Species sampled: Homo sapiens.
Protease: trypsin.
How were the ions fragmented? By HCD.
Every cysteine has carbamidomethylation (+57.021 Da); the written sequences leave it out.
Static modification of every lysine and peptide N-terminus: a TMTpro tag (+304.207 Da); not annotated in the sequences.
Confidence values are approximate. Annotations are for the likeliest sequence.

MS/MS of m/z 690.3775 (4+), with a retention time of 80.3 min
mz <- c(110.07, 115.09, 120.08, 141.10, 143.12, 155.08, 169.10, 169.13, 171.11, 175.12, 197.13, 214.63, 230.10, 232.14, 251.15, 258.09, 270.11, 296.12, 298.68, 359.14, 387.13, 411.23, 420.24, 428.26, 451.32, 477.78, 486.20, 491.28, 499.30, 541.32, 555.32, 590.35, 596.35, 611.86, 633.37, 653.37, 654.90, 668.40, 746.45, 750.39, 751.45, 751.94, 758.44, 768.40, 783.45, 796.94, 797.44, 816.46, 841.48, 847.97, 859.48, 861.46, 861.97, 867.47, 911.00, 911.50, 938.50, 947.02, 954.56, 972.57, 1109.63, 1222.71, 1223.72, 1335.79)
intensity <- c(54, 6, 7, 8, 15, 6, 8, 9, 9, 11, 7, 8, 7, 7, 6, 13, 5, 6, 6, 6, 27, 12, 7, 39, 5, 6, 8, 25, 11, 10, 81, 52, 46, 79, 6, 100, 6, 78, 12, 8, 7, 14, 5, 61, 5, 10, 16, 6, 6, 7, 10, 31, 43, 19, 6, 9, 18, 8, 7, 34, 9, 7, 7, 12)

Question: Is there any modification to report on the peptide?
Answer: No, none to report.

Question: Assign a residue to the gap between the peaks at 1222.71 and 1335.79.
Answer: Gap of 113.08 observed, consistent with residue mass 113.08 for leucine or isoleucine (L/I).

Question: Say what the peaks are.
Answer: y1 +R = 175.12, y2 +G = 232.14, y4 +PV = 428.26, y4(2+) = 214.63, y5 +A = 499.30, y6 +P = 596.35, y6(2+) = 298.68, y7 +G = 653.37, y8 +D = 768.40, y9 +V = 867.47, y10 +A = 938.50, b1 +D = 420.24, b2 +A = 491.28, b3 +V = 590.35, b5 +PA = 758.44, b6 +T = 859.48, b7 +L = 972.57, b8 +H = 1109.63, b8(2+) = 555.32, b9 +L = 1222.71, b9(2+) = 611.86, b10 +L = 1335.79, b10(2+) = 668.40, b12(2+) +PC = 796.94, b13(2+) +E = 861.46, b14(2+) +V = 911.00, y4-NH3 = 411.23, y8-H2O = 750.39, b6-H2O = 841.48, b7-H2O = 954.56, int. PA-CO = 141.10, int. AV-CO = 143.12, int. GP = 155.08, int. PA = 169.10, int. VP-CO = 169.13, int. AV = 171.11, int. VP = 197.13, int. PC-CO = 230.10, int. LH = 251.15, int. PC = 258.09, int. DGP = 270.11, int. PCE = 387.13, int. PCEV = 486.20, int. PATLHL = 633.37, imm(H) = 110.07, b12(2+) M+1 = 797.44, b13(2+) M+1 = 861.97, b14(2+) M+1 = 911.50, b9 M+1 = 1223.72

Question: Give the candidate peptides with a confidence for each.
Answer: DAVPATLHLLPCEVAVDGPAPVGR - almost certain, 99%

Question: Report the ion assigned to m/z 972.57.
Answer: At m/z 972.57 the ion is b7, which denotes the first 7 residues (DAVPATL), charge 1+.

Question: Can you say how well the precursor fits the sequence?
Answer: 0.0 ppm, based on a calculated m/z of 690.3775.